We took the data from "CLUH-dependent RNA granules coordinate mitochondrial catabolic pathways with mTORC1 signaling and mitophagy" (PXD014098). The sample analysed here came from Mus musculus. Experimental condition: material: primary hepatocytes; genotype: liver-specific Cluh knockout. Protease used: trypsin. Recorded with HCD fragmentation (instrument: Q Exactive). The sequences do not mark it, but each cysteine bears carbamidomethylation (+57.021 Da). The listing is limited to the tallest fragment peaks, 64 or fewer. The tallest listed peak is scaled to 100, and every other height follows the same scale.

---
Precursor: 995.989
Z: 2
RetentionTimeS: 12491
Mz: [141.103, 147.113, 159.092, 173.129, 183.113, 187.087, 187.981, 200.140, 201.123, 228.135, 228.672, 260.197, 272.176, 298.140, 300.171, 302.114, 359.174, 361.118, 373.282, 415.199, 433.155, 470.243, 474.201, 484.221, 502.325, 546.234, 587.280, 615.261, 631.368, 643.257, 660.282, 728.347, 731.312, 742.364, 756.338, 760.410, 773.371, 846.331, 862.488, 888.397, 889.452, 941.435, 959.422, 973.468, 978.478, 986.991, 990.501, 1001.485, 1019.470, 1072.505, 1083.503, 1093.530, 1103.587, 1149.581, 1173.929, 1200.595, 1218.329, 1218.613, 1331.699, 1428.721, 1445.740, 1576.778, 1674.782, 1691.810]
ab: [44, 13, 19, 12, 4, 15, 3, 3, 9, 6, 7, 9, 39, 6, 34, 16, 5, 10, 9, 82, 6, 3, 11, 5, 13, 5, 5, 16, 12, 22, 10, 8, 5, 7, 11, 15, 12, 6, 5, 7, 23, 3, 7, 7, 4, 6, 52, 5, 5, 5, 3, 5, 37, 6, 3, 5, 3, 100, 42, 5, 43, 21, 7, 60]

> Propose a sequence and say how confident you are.
LWDMNLDLTEEEELLK, near certain, 99%

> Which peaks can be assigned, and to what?
147.11 → y1
260.20 → y2
373.28 → y3
502.33 → y4
631.37 → y5
760.41 → y6
889.45 → y7
990.50 → y8
1103.59 → y9
1218.61 → y10
1331.70 → y11
1445.74 → y12
1576.78 → y13
1691.81 → y14
300.17 → b2
415.20 → b3
546.23 → b4
660.28 → b5
773.37 → b6
888.40 → b7
1001.49 → b8
973.47 → y8-NH3
1200.60 → y10-H2O
1428.72 → y12-NH3
1674.78 → y14-NH3
643.26 → b5-NH3
756.34 → b6-NH3
272.18 → a2
986.99 → parent-H2O^2
200.14 → int. NL-CO
228.14 → int. NL
302.11 → int. WD
359.17 → int. MNL
361.12 → int. DMN
433.16 → int. WDM
474.20 → int. DMNL
159.09 → imm. W

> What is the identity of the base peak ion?
m/z 1218.613 is y10: the last 10 residues (DLTEEEELLK), charge 1+.

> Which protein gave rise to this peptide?
Pyrethroid hydrolase Ces2a (Ces2a, Q8QZR3), residues 468 to 483.